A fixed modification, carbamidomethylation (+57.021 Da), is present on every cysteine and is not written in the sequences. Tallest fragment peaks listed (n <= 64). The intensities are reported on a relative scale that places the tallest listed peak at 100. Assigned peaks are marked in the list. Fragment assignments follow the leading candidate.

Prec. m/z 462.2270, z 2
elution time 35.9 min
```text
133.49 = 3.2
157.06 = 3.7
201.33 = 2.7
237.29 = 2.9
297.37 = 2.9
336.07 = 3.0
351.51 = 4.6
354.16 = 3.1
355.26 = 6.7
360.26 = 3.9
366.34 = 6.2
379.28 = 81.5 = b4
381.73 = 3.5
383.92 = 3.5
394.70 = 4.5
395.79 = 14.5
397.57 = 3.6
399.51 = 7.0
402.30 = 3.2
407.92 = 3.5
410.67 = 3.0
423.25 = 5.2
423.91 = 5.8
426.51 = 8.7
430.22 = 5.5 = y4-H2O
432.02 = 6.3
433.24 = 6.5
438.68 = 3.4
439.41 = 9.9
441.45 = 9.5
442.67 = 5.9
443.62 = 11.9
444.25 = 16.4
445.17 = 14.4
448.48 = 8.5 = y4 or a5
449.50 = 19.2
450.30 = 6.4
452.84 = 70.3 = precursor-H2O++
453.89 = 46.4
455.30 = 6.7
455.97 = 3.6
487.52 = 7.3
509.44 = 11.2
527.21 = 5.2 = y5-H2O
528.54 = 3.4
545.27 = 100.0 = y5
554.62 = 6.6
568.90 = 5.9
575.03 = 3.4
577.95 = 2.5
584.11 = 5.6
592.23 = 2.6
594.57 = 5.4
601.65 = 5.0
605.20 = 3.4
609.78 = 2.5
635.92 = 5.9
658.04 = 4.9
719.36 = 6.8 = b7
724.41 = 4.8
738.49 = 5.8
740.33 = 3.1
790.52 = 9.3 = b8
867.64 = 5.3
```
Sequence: LPPAPENAD
Reliability: 0.98
Close rivals: -
Theoretical neutral mass: 922.4396 Da
Neutral mass: 922.439 Da
Termini: one end was not made by the enzyme
Order not shown by the fragments: L1-A4, P5-N7

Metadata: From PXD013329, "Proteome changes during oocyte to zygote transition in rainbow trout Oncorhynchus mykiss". Sample organism: Oncorhynchus mykiss. Recorded for this sample: material: egg; extract: 1% SDS lysate, in-gel trypsin digest. Proteins were subjected to digestion with trypsin. Instrument: LTQ Orbitrap Elite (fragmentation by CID). Fragment m/z values are accurate only to about 0.5.